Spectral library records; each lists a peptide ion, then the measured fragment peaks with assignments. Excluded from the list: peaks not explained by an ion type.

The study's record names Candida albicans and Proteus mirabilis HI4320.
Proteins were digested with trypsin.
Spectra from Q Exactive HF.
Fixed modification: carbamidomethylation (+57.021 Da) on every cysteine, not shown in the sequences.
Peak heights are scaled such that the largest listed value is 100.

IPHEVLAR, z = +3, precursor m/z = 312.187
158.09 | 21 (y1-NH3)
175.12 | 94 (y1)
246.16 | 13 (y2)
342.21 | 19 (y3-NH3)
359.24 | 36 (y3)
458.31 | 51 (y4)
569.34 | 16 (y5-H2O)
587.35 | 100 (y5)
724.41 | 26 (y6)
Est. probability: 0.99

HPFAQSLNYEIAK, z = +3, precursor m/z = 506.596
120.08 | 81 (imm F)
129.10 | 31 (y1-H2O)
130.09 | 36 (y1-NH3)
136.08 | 80 (imm Y)
147.11 | 45 (y1)
200.14 | 15 (y2-H2O)
217.13 | 16 (PF-CO internal)
218.15 | 29 (y2)
235.12 | 79 (b2)
245.13 | 16 (PF internal)
250.12 | 22 (NY-CO internal)
265.12 | 9 (YE-CO internal)
278.11 | 40 (NY internal)
293.11 | 18 (YE internal)
316.17 | 18 (PFA internal)
331.23 | 35 (y3)
364.18 | 100 (b3-H2O)
382.19 | 20 (b3)
407.16 | 41 (NYE internal)
435.21 | 15 (b4-H2O)
444.22 | 8 (PFAQ internal)
453.22 | 37 (b4)
460.28 | 20 (y4)
563.27 | 12 (b5-H2O)
581.28 | 16 (b5)
650.30 | 19 (b6-H2O)
668.31 | 15 (b6)
737.38 | 25 (y6)
Est. probability: 0.99

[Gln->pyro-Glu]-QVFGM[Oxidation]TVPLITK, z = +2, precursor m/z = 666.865
120.08 | 100 (imm F)
129.10 | 29 (y1-H2O)
147.11 | 19 (y1)
183.15 | 13 (PL-CO internal)
205.06 | 9 (GM[Oxidation] internal)
211.14 | 38 (PL internal)
248.16 | 23 (y2)
324.23 | 13 (PLI internal)
358.18 | 21 (b3)
361.25 | 19 (y3)
415.20 | 16 (b4)
571.38 | 45 (y5)
Est. probability: 0.99

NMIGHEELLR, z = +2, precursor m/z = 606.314
158.09 | 20 (y1-NH3)
175.12 | 90 (y1)
218.10 | 91 (a2)
229.06 | 10 (b2-NH3)
246.09 | 51 (b2)
324.13 | 12 (GHE internal)
359.18 | 14 (b3)
401.29 | 21 (y3)
453.17 | 15 (GHEE internal)
530.33 | 28 (y4)
659.37 | 40 (y5)
796.42 | 24 (y6)
853.45 | 100 (y7)
966.54 | 34 (y8)
Est. probability: 0.99

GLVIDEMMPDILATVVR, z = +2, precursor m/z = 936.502
143.12 | 27 (a2)
171.11 | 42 (b2)
175.12 | 48 (y1)
270.18 | 35 (b3)
328.19 | 11 (VID internal)
658.41 | 12 (y6)
771.50 | 29 (y7)
983.59 | 100 (y9)
1114.61 | 16 (y10)
1115.62 | 18 (y10 iso1)
1245.67 | 14 (y11)
1246.68 | 17 (y11 iso1)
1489.72 | 16 (y13)
Est. probability: 0.99